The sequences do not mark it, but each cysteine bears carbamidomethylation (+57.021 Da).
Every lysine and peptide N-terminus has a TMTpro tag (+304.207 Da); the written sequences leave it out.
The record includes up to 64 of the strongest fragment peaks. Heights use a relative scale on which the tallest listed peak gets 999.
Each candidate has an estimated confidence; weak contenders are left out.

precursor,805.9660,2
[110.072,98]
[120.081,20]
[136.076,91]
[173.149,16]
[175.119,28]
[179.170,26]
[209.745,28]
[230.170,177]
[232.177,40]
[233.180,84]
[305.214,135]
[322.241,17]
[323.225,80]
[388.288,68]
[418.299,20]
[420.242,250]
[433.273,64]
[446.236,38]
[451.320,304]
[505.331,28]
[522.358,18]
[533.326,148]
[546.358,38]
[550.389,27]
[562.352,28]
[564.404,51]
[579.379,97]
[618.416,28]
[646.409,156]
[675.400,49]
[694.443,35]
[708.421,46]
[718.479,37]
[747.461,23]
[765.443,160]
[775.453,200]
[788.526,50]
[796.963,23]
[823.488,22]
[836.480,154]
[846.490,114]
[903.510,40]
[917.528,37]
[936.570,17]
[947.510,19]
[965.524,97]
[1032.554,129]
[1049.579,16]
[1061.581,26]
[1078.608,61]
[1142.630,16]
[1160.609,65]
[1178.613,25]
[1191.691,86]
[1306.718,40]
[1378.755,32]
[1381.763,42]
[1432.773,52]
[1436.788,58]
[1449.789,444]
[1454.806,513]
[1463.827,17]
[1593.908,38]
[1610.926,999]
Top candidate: DLLEAGEQK
Posterior probability: 99%
Competing matches: n/a
Molecular formula: C58[13C]14H121N13[15N]4O23; Error: +0.1 ppm; Share of listed intensity explained: 57%; Bonds covered: 8 of 8; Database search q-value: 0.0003; Taxon: Python bivittatus; Neutral mass: 1609.917 Da
Matched peaks: intact tag (305.21), b1 (420.24), y1 (451.32), a2 (505.33), b2 (533.33), y2-NH3 (562.35), y2 (579.38), a3 (618.42), b3 (646.41), y3 (708.42), a4 (747.46), y4 (765.44), b4 (775.45), precursor-H2O²⁺ (796.96), y5 (836.48), b5 (846.49), b6 (903.51), y6-H2O (947.51), y6 (965.52), b7 (1032.55), y7-NH3 (1061.58), y7 (1078.61), b8 (1160.61), y8 (1191.69), precursor (1610.93)

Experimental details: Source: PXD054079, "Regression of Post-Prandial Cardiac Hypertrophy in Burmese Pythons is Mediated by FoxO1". The sample comes from Python bivittatus. Sample details: material: heart ventricle tissue; mixed: pooled feeding timepoints (TMT multiplex). Proteolysis: trypsin. Instrument | Q Exactive HF-X. The software merged each recognised isotope cluster into one peak at charge 1.